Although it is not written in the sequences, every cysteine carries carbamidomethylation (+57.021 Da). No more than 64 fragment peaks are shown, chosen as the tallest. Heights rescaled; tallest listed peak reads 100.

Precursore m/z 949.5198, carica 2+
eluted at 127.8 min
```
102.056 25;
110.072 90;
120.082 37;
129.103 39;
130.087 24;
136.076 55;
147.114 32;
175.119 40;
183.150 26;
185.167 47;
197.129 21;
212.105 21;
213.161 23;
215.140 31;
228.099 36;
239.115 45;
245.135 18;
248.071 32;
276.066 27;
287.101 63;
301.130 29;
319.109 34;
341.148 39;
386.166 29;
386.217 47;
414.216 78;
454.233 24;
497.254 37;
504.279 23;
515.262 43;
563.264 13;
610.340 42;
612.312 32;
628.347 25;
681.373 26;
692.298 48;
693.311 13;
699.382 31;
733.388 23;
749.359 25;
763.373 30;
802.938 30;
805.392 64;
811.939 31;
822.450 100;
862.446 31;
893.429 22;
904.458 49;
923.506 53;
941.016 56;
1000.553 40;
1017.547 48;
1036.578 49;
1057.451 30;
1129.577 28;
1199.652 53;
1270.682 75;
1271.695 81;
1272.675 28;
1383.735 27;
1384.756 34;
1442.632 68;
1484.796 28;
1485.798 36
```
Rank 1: IYHTIAYLTPLPQ(deam)PNR - 0.90; alternatively IYHTIAYLTPLPQPN(deam)R - 0.05
Elemental formula: C89H136N22O24
Theoretical neutral mass: 1897.0098 Da
Bond coverage: 10 of 15
Observed mass: 1897.025 Da
Matched peaks for the first candidate: y1 at 175.119 | y3 at 386.217 | y5 at 612.312 | y7 at 822.450 | y8 at 923.506 | y9 at 1036.578 | y10 at 1199.652 | y11 at 1270.682 | y13 at 1484.796 | b3 at 414.216 | b4 at 515.262 | b5 at 628.347 | b6 at 699.382 | b7 at 862.446 | y14-NH3++ at 802.938 | b4-H2O at 497.254 | b5-H2O at 610.340 | b6-H2O at 681.373 | internal TI-H2O at 197.129 | internal PN at 212.105 | internal TI at 215.140 | internal HT at 239.115 | internal YH at 301.130 | internal Q(deam)PN at 341.148 | imm. H at 110.072 | imm. Y at 136.076 | y11 M+1 at 1271.695 | y13 M+1 at 1485.798

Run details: The biological material was derived from Homo sapiens. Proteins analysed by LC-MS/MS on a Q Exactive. Digestion enzyme: trypsin. Fragmentation = HCD.